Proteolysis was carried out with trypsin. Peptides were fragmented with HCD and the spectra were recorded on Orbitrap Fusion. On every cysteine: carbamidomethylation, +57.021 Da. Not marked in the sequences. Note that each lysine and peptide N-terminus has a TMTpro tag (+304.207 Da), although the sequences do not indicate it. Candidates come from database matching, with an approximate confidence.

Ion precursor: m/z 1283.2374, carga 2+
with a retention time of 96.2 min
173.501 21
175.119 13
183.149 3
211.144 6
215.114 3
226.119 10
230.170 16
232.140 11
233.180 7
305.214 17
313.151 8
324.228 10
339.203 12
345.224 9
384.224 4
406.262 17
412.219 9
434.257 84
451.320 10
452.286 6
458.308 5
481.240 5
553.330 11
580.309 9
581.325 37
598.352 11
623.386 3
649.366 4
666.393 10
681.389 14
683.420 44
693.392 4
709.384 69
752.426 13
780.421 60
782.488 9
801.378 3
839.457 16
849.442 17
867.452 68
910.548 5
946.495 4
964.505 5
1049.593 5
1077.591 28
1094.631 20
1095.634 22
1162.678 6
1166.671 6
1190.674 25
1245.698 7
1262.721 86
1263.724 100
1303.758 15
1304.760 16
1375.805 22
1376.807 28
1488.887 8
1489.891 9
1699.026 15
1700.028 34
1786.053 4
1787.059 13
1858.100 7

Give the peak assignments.
175.119: y1, 232.140: y2, 345.224: y3, 458.308: y4, 683.420: y6, 782.488: y7, 910.548: y8, 1094.631: y10, 1262.721: y12, 1375.805: y13, 1488.887: y14, 1699.026: y16, 1786.053: y17, 434.257: b1, 581.325: b2, 709.384: b3, 780.421: b4, 867.452: b5, 964.505: b6, 1077.591: b7, 1190.674: b8, 1303.758: b9, 215.114: y2-NH3, 666.393: y6-NH3, 1245.698: y12-NH3, 849.442: b5-H2O, 946.495: b6-H2O, 406.262: a1, 553.330: a2, 681.389: a3, 752.426: a4, 839.457: a5, 1049.593: a7, 1162.678: a8, 183.149: internal-PL-CO, 211.144: internal-PL, 226.119: internal-PQ, 313.151: internal-PSQ, 324.228: internal-PLL, 339.203: internal-PQL, 412.219: internal-PSQV, 452.286: internal-PQLL, 481.240: internal-PAPSQ, 580.309: internal-PAPSQV, 305.214: tag ion, 1095.634: y10 isotope, 1263.724: y12 isotope, 1304.760: b9 isotope, 1376.807: y13 isotope, 1489.891: y14 isotope

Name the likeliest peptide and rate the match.
#1 EFQASPLLLPAPSQVPQLLGR (99%)

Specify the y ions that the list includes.
y1, y2, y3, y4, y6, y7, y8, y10, y12, y13, y14, y16 and y17.

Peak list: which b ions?
b1, b2, b3, b4, b5, b6, b7, b8 and b9.

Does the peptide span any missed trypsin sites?
None present.